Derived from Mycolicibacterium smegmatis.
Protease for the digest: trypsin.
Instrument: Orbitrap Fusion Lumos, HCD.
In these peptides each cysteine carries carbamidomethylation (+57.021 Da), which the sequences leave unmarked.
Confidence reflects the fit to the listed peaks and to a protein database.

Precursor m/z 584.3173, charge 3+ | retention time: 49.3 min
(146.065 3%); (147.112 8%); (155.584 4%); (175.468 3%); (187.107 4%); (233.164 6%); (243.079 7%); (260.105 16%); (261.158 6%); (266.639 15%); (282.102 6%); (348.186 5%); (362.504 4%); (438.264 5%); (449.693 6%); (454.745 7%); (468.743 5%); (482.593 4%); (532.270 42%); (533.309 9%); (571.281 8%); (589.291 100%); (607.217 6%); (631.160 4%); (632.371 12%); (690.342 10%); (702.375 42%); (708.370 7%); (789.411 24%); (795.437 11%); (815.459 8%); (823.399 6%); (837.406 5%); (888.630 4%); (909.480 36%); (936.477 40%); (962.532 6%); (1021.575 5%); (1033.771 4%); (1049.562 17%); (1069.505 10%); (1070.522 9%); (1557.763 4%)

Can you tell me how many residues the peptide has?
Residue count: 17.

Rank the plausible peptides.
IDKGEFVFLIGPSGSGK (very high)

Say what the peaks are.
589.29 y7; 532.27 y6; 702.38 y8; 936.48 b8; 789.41 b7; 1049.56 b9; 266.64 y6(2+); 690.34 b6; 571.28 y7-18; 815.46 y9; 147.11 y1; 962.53 y10; 233.16 int(FL-28); 261.16 int(FL); 468.74 b8(2+); 348.19 y4; 187.11 y2-17

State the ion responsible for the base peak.
m/z 589.291 corresponds to y7, i.e. the last 7 residues (GPSGSGK), charge 1+.

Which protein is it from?
Cell division ATP-binding protein FtsE (ftsE, A0QU61), residues 26 to 42.